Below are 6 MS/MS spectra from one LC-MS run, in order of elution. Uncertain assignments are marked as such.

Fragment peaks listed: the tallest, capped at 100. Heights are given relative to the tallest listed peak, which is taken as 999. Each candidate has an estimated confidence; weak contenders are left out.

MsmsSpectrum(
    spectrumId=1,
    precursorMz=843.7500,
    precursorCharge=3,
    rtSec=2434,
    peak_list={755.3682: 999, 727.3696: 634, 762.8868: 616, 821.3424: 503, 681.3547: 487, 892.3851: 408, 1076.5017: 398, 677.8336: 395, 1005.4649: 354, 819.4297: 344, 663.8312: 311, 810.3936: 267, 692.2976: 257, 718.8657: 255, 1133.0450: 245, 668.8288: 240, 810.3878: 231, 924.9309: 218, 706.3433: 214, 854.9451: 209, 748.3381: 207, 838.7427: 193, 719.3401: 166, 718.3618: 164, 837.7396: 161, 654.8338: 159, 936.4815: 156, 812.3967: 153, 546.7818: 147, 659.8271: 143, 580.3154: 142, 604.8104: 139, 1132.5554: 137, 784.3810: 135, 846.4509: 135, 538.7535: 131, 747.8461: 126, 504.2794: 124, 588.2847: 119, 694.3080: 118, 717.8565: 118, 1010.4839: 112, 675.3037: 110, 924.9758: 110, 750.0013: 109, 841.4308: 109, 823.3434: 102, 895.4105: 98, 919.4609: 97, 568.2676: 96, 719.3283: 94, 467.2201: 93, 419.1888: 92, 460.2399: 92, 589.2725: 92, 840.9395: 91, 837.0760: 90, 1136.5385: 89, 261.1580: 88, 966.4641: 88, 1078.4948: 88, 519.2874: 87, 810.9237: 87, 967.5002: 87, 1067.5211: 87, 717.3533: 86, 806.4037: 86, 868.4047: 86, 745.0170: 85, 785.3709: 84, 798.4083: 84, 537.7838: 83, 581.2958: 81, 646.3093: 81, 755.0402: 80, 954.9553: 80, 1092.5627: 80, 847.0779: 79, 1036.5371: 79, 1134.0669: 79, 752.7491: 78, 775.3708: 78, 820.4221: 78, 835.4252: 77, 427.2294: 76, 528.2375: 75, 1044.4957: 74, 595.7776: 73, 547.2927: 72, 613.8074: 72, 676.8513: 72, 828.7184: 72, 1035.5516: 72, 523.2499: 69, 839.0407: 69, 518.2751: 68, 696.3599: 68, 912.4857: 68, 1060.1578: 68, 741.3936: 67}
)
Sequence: LTHDLTPGTVGN[+0.9840]FVALAEGNMENK 0.95
Fragment assignments:
b14++	727.3696
b15++	762.8868
y7	821.3424
b6	681.3547
y8	892.3851
y10	1076.5017
b13++	677.8336
y9	1005.4649
b16++	819.4297
y6	692.2976
b14-NH3++	718.8657
b13-H2O++	668.8288
y18++	924.9309
b17++	854.9451
y13++	719.3401
b14-H2O++	718.3618
precursor-H2O+++	837.7396
b9	936.4815
b11++	546.7818
b5	580.3154
b17-NH3++	846.4509
y10++	538.7535
y14++	747.8461
y11++	588.2847
b18++	919.4609
b4	467.2201
VGN[+0.9840]F internal	419.1888
y2	261.1580
y19-H2O++	966.4641
b16-NH3++	810.9237
b11-H2O++	537.7838
b11	1092.5627
b8	835.4252
b12-NH3++	595.7776
b10	1035.5516
b10++	518.2751

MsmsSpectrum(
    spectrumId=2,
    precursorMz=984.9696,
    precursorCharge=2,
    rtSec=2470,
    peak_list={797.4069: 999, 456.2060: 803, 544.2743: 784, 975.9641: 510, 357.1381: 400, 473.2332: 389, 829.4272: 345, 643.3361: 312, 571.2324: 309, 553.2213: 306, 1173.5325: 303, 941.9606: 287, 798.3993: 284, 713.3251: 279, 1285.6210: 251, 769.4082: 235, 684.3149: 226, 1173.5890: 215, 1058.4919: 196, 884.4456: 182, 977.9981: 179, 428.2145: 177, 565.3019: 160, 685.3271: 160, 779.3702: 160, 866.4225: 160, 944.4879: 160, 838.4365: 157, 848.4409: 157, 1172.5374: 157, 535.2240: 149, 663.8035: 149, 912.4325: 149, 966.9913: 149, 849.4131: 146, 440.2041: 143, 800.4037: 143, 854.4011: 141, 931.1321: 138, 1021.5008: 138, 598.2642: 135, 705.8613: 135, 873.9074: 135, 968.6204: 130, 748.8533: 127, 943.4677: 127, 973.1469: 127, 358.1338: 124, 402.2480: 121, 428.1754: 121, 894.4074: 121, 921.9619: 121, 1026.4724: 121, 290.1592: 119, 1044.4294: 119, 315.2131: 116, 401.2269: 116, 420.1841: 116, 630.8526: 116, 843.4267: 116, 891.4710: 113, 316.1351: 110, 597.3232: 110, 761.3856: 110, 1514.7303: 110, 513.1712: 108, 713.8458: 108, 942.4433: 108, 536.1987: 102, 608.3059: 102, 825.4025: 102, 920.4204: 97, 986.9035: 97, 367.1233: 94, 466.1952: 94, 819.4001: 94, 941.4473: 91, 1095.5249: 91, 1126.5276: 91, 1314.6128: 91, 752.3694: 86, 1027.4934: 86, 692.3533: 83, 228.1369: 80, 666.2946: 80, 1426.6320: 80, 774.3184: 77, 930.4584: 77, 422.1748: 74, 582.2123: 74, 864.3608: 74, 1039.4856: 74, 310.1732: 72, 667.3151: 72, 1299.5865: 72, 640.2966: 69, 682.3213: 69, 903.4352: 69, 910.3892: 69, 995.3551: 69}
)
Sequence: SPGDVDLLNN[+0.9840]NWVAYYK 0.90
Fragment assignments:
b8	797.4069
b5	456.2060
y4	544.2743
precursor-H2O++	975.9641
b4	357.1381
y3	473.2332
y6	829.4272
y5	643.3361
b6	571.2324
b6-H2O	553.2213
y13-NH3++	798.3993
y10	1285.6210
a8	769.4082
b7	684.3149
y8	1058.4919
a5	428.2145
y9	1172.5374
y12-NH3++	748.8533
y7	943.4677
b9-NH3	894.4074
b10	1026.4724
y16++	941.4473
b7-H2O	666.2946
y2	310.1732

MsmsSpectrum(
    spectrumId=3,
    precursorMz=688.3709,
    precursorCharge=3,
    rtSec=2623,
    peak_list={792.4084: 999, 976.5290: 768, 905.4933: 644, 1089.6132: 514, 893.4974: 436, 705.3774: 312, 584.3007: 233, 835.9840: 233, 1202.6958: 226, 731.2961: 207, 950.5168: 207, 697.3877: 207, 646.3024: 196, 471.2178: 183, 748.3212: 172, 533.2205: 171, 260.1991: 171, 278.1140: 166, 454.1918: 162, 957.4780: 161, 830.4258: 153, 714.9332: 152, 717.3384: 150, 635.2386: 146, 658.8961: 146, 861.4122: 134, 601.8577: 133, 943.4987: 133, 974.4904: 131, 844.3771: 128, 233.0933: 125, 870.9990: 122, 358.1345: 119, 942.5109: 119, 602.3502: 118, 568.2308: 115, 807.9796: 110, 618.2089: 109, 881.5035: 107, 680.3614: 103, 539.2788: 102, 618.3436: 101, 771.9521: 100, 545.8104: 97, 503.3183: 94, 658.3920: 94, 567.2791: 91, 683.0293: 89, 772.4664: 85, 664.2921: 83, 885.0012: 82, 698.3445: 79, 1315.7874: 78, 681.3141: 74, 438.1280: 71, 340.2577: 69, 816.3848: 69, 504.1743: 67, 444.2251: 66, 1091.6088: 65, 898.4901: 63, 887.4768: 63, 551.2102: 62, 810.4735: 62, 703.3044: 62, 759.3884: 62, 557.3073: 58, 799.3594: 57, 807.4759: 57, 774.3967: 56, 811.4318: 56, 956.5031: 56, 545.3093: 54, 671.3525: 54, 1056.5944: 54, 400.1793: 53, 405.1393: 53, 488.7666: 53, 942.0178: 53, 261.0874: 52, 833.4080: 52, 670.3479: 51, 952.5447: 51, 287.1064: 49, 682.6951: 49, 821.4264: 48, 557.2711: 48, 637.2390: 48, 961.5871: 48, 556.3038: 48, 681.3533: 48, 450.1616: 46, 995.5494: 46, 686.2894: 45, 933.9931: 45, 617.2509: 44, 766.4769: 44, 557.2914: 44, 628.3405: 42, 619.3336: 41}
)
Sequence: YNN[+0.9840]GANLLLLAISSDKDLK 0.99
Fragment assignments:
y7	792.4084
y9	976.5290
y8	905.4933
y10	1089.6132
y17++	893.4974
y6	705.3774
y16++	835.9840
y11	1202.6958
b7-NH3	731.2961
y18++	950.5168
b7	748.3212
y2	260.1991
b2	278.1140
b9-NH3	957.4780
y13++	714.9332
b6	635.2386
y12++ isotope	658.8961
b8	861.4122
y11++	601.8577
b9	974.4904
b8-NH3	844.3771
NN[+0.9840]GA internal	358.1345
y15++ isotope	807.9796
b6-NH3	618.2089
y5	618.3436
y14++	771.9521
y4	503.3183
y12++	658.3920
precursor-NH3+++ isotope	683.0293
y12	1315.7874
LLL internal	340.2577
b5-NH3	504.1743
y8-H2O	887.4768
y15++	807.4759
y7-H2O	774.3967
y10++	545.3093
y9++	488.7666
y18-NH3++	942.0178
b2-NH3	261.0874
a8	833.4080
precursor-NH3+++	682.6951
b4	450.1616

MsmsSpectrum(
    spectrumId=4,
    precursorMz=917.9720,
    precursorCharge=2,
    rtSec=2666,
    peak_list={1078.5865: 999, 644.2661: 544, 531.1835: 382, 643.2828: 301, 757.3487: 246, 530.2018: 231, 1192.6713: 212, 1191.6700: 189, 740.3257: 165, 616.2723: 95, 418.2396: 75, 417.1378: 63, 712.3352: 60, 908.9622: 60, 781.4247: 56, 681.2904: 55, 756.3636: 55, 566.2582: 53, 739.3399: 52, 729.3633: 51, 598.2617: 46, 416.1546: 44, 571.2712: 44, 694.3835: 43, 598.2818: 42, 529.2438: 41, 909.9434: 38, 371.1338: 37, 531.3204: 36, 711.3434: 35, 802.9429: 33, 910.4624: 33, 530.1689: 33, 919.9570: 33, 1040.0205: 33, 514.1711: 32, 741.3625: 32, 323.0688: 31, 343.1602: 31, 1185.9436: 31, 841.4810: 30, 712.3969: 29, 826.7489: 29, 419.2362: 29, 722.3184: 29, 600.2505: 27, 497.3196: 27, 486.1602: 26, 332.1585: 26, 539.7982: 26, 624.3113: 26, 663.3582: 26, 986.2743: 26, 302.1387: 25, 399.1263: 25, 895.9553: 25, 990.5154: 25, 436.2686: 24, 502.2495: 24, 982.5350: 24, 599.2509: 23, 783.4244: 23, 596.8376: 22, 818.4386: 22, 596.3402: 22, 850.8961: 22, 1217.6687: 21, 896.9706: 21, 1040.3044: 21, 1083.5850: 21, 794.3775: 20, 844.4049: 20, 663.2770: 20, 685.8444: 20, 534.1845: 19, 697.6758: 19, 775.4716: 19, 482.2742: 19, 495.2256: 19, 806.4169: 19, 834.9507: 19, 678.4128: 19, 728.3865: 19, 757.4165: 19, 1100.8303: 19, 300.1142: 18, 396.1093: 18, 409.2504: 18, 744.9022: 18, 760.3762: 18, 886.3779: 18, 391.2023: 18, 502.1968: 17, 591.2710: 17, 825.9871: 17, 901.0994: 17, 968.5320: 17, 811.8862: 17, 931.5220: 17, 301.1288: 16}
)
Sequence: DN[+0.9840]WNILPSLSYIGVSR 0.55; alternatively DNWN[+0.9840]ILPSLSYIGVSR 0.40
Same sequence; the site is what is uncertain.
Fragment assignments for the first candidate:
y10	1078.5865
b5	644.2661
b4	531.1835
b6	757.3487
y11 isotope	1192.6713
y11	1191.6700
b6-NH3	740.3257
a5	616.2723
y4	418.2396
b3	417.1378
precursor-H2O++	908.9622
y7	781.4247
b6-H2O	739.3399
N[+0.9840]WN internal	416.1546
y6	694.3835
y5	531.3204
y14++	802.9429
y10++	539.7982
b3-H2O	399.1263
y11++ isotope	596.8376
y11++	596.3402
WN internal	301.1288

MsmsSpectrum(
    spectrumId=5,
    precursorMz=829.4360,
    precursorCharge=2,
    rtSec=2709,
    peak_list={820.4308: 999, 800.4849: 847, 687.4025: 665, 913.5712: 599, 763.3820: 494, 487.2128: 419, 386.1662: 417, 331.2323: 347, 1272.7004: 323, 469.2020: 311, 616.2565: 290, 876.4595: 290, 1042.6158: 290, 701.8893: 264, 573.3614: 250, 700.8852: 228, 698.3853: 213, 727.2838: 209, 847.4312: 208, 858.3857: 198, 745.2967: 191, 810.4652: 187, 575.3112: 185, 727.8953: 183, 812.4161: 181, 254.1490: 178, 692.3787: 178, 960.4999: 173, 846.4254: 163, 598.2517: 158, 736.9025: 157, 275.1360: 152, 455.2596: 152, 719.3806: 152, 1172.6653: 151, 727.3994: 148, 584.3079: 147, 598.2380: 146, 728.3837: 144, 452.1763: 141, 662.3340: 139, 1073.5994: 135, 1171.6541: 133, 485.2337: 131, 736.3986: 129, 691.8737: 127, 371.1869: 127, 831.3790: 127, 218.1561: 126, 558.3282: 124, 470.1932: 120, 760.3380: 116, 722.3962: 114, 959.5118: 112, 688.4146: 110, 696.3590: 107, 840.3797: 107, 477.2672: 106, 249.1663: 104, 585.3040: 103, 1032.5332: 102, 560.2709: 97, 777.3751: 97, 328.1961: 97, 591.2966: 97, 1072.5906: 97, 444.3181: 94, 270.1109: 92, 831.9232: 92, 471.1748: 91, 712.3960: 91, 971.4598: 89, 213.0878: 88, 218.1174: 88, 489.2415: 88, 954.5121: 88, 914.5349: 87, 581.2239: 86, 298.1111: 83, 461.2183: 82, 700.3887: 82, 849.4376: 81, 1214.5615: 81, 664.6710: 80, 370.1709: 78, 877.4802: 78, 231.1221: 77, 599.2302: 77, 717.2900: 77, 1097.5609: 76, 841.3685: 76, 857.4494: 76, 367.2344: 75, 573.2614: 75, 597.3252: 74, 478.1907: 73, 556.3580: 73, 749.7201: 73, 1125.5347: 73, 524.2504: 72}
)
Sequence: N[+0.9840]AAQTEELLNELIAK 0.99
Fragment assignments:
precursor-H2O++	820.4308
y7	800.4849
y6	687.4025
y8	913.5712
b5	487.2128
b4	386.1662
y3	331.2323
y11	1272.7004
b5-H2O	469.2020
b6	616.2565
y9	1042.6158
y5	573.3614
y12++	700.8852
b7-H2O	727.2838
b8	858.3857
b7	745.2967
y13-NH3++	727.8953
y12-NH3++	692.3787
b6-H2O	598.2517
y13++ isotope	736.9025
y10 isotope	1172.6653
y13-H2O++	727.3994
y10	1171.6541
y13++	736.3986
y12-H2O++	691.8737
b5-NH3	470.1932
b8-H2O	840.3797
y4	444.3181
b9	971.4598
b11	1214.5615
b6-NH3	599.2302

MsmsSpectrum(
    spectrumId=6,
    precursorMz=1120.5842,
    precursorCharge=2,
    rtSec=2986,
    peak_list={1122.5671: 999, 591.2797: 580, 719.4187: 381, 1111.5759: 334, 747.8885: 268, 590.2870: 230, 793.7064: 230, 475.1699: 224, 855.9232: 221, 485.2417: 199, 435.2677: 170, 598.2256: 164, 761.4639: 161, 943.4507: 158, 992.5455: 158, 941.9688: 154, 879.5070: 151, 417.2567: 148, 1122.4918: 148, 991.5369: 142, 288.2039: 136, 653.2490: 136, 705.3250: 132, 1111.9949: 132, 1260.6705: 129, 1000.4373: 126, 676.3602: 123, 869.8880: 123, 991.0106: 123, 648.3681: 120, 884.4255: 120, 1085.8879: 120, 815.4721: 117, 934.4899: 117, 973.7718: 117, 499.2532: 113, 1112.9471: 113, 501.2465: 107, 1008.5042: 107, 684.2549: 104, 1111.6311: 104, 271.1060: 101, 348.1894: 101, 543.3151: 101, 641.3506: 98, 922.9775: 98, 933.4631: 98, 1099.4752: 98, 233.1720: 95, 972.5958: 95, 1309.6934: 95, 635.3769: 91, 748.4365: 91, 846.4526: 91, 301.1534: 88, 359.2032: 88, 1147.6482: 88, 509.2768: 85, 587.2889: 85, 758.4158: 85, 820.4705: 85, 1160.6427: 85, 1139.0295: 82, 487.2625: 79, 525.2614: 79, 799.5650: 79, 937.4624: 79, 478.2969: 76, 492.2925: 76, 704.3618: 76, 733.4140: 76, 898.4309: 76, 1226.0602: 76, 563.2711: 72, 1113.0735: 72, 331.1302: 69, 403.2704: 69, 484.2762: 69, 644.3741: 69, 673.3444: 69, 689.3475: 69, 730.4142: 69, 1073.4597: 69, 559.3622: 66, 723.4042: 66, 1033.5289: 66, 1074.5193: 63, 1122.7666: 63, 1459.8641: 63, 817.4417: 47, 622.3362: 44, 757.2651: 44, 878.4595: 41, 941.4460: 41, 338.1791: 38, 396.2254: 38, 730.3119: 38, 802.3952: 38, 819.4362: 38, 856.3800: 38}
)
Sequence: SN[+0.9840]GAFILIDTATNTTAGVGFIR 0.50
Fragment assignments:
b6	591.2797
y7	719.4187
precursor-H2O++	1111.5759
y3	435.2677
y2	288.2039
y8	820.4705
y4	492.2925
b7	704.3618
b4	331.1302
b10	1033.5289
b8	817.4417

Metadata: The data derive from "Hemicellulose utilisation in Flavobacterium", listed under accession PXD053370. The sample under study is from Flavobacterium sp. F52. Conditions of this sample: strain: DSM2064 (UW101); material: whole cells; medium: minimal A medium with xyloglucan. Protein digestion was performed with trypsin. For these measurements the instrument was Orbitrap Fusion.